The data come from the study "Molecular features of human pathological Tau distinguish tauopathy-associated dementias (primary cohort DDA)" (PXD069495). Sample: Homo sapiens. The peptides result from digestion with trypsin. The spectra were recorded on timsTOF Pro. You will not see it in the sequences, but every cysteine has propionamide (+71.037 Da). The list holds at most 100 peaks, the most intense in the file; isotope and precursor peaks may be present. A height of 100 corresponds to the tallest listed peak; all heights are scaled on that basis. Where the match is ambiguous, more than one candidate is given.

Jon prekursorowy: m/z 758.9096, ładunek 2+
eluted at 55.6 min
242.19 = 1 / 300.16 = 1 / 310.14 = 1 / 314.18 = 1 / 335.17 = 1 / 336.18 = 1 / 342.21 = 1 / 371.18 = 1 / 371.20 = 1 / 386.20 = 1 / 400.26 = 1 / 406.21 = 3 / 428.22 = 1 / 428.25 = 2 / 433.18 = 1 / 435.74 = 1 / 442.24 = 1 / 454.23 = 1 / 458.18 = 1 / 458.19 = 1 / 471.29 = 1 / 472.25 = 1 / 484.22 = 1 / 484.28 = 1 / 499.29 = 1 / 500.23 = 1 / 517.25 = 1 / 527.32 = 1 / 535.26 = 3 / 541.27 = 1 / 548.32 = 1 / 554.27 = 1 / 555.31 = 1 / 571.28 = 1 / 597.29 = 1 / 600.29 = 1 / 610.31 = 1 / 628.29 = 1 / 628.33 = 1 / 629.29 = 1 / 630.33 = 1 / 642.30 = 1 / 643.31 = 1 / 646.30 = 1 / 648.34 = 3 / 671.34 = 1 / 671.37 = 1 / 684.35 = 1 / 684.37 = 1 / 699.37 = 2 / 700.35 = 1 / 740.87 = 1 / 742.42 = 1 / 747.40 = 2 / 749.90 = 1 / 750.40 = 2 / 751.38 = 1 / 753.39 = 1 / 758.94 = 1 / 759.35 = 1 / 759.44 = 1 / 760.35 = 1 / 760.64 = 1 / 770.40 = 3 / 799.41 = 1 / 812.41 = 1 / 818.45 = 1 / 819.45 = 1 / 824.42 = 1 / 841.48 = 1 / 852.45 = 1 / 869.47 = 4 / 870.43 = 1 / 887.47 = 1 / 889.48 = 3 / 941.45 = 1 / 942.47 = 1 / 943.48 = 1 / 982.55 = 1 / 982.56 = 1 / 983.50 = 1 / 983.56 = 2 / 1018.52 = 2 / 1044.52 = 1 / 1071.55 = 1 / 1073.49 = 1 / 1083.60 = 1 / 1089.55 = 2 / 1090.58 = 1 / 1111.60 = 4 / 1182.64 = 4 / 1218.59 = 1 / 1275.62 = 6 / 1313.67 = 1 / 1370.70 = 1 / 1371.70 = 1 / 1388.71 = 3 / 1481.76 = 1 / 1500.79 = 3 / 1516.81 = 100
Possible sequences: {"KIGEAEAAVIEAMGK": "99%"}
Mods: none | Precursor mass error: +5.2 ppm | Cleavages seen: 14 of 14 | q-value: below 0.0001 | Source protein: Flotillin-2 (FLOT2, Q14254) | Location: 321-335 | Taxon: Homo sapiens | Neutral mass: 1515.805 Da | Order not fixed by the main ion series: none
Labelled peaks: 335.17 [y3], 406.21 [y4], 535.26 [y5], 648.34 [y6], 747.40 [y7], 818.45 [y8], 889.48 [y9], 1018.52 [y10], 1089.55 [y11], 1218.59 [y12], 1275.62 [y13], 1388.71 [y14], 242.19 [b2], 428.25 [b4], 499.29 [b5], 628.33 [b6], 699.37 [b7], 770.40 [b8], 869.47 [b9], 982.55 [b10], 1111.60 [b11], 1182.64 [b12], 1313.67 [b13], 1370.70 [b14], 517.25 [y5-H2O], 630.33 [y6-H2O], 1071.55 [y11-H2O], 753.39 [b8-NH3], 852.45 [b9-NH3], 471.29 [a5], 671.37 [a7], 841.48 [a9], 1083.60 [a11], 749.90 [parent-H2O^2], 750.40 [parent-NH3^2], 1516.81 [parent], 1371.70 [b14 13C]